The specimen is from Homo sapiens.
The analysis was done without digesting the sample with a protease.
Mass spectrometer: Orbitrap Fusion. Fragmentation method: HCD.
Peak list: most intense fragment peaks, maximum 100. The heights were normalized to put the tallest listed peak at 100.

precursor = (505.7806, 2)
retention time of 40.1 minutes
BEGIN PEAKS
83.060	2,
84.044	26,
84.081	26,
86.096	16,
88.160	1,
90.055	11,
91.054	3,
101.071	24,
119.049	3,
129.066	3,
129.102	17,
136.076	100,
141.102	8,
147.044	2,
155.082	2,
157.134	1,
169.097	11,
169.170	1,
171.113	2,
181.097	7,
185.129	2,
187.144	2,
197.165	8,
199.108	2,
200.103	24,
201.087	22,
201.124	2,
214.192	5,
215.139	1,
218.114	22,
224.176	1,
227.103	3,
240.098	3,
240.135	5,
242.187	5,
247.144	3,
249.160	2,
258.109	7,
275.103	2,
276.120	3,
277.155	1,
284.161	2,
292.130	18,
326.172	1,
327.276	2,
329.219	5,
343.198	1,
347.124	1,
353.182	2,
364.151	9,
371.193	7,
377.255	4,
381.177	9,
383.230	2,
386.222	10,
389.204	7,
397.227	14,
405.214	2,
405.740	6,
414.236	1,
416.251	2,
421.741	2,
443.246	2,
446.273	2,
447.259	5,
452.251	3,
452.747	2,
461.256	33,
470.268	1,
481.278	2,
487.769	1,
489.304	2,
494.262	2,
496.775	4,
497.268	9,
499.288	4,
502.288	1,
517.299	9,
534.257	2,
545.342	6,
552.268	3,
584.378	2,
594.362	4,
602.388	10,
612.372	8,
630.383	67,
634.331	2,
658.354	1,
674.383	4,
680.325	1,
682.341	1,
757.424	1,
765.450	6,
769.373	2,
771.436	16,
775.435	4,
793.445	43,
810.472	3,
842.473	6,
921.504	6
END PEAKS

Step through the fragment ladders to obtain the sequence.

A precursor at m/z 505.7806 with charge 2+ means a neutral mass of 1009.547 Da.

y ions: C-terminus first, starting mass water plus a proton (19.018):
y1 90.055: +71.037 = A
y2 218.114: +128.059 = Q
y3 381.177: +163.063 = Y
y4 494.262: +113.085 = L/I
y6 682.341: +188.079 = perhaps G + M, or S + T (order unknown)
y7 769.373: +87.032 = S
Mass difference, last y ion to MH+: 241.18 = perhaps K + L/I (order unknown)

b series, read from the N-terminus, starting from a proton (1.007):
b2 242.187: +241.180 = perhaps K + L/I (order unknown)
b3 329.219: +87.032 = S
b4 416.251: +87.032 = S
b5 517.299: +101.048 = T
b6 630.383: +113.084 = L/I
b7 793.445: +163.062 = Y
b8 921.504: +128.059 = Q
Final b -> MH+ less water: 71.04 = A

Together the steps give <241.180>SSTLYQA, with each open stretch written as its mass. L is written for L/I.

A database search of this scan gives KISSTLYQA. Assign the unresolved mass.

- KI: calculated 241.179, observed 241.180
Total: 1009.544 Da calculated, 1009.547 Da from the precursor.

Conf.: very high
Marked peaks:
84.044,imm Q-NH3
84.081,imm K-NH3
86.096,imm L/I
90.055,y1
101.071,imm Q
136.076,imm Y
187.144,internal TL-CO
200.103,y2-H2O
201.087,y2-NH3
201.124,internal IS
214.192,a2
215.139,internal TL
218.114,y2
224.176,b2-H2O
242.187,b2
249.160,internal LY-CO
258.109,internal SST-H2O
276.120,internal SST
277.155,internal LY
292.130,internal YQ
329.219,b3
364.151,y3-NH3
381.177,y3
389.204,internal ISST
397.227,b7++
405.214,internal LYQ
416.251,b4
452.251,b8-H2O++
452.747,b8-NH3++
461.256,b8++
489.304,a5
494.262,y4
496.775,precursor-H2O++
497.268,precursor-NH3++
499.288,b5-H2O
517.299,b5
602.388,a6
612.372,b6-H2O
630.383,b6
682.341,y6
765.450,a7
769.373,y7
775.435,b7-H2O
793.445,b7
921.504,b8